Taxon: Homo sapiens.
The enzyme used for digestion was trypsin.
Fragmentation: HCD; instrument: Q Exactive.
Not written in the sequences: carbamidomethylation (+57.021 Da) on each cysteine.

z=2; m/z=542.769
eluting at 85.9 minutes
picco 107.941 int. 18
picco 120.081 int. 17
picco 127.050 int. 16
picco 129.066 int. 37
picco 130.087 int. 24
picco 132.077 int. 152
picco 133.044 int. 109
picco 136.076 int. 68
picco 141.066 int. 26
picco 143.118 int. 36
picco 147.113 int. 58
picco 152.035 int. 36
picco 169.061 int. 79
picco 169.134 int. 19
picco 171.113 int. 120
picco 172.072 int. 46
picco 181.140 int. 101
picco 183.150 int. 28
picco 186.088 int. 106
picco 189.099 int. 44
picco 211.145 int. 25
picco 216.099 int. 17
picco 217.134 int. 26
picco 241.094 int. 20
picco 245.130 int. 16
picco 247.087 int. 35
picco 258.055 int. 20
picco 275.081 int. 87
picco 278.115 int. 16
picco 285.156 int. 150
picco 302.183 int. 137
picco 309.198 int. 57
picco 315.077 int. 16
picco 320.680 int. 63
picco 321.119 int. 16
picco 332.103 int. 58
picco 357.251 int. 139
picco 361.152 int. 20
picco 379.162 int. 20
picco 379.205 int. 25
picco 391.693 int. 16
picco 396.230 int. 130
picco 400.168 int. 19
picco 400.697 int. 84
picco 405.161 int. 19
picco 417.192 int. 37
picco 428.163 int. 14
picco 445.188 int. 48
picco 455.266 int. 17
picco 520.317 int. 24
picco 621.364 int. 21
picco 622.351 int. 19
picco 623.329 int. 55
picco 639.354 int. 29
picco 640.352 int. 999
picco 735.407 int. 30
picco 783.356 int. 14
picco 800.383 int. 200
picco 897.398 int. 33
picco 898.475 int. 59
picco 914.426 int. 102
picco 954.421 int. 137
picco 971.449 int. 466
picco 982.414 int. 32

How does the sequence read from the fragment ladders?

A precursor at m/z 542.769 with charge 2+ means a neutral mass of 1083.523 Da.

y ladder from the C-terminus, baseline water + proton = 19.018:
y1 181.140: +162.122 = R(+6.02)
y2 309.198: +128.058 = Q
y3 396.230: +87.032 = S
y5 640.352: +244.122 = a gap that may be F + P, or L/I + M (this step gives no order)
y6 800.383: +160.031 = C(+57.02)
y7 914.426: +114.043 = N
y8 971.449: +57.023 = G
Subtract the last y ion from the whole peptide (MH+): 113.08 = L/I

b ladder as read from the N-terminus, with a proton (1.007) as the base:
b2 171.113: +170.106 = a gap that may be A + V, or G + L/I (this step gives no order)
b3 285.156: +114.043 = N
b4 445.188: +160.032 = C(+57.02)

Putting the steps together: LGNC<244.122>SQR[+6.0201]. This is not a full sequence. Leu and Ile weigh the same, so both are written L.

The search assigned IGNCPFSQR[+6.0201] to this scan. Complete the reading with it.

244.122: PF, 244.121 by calculation
Total: 1083.523 Da calculated, 1083.523 Da from the precursor.

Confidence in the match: very strong
Fragment annotation: 120.08 [imm(F)] | 133.04 [imm(C(cam))] | 143.12 [a2+] | 171.11 [b2+] | 172.07 [internal GN] | 181.14 [y1+] | 216.10 [internal SQ] | 217.13 [internal PF-CO] | 245.13 [internal PF] | 247.09 [internal NC-CO] | 275.08 [internal NC] | 285.16 [b3+] | 309.20 [y2+] | 320.68 [y5++] | 332.10 [internal GNC] | 379.21 [y3-NH3+] | 391.69 [y6-H2O++] | 396.23 [y3+] | 400.70 [y6++] | 405.16 [internal CPF] | 417.19 [a4+] | 428.16 [b4-NH3+] | 445.19 [b4+] | 623.33 [y5-NH3+] | 640.35 [y5+] | 783.36 [y6-NH3+] | 800.38 [y6+] | 897.40 [y7-NH3+] | 914.43 [y7+] | 954.42 [y8-NH3+] | 971.45 [y8+]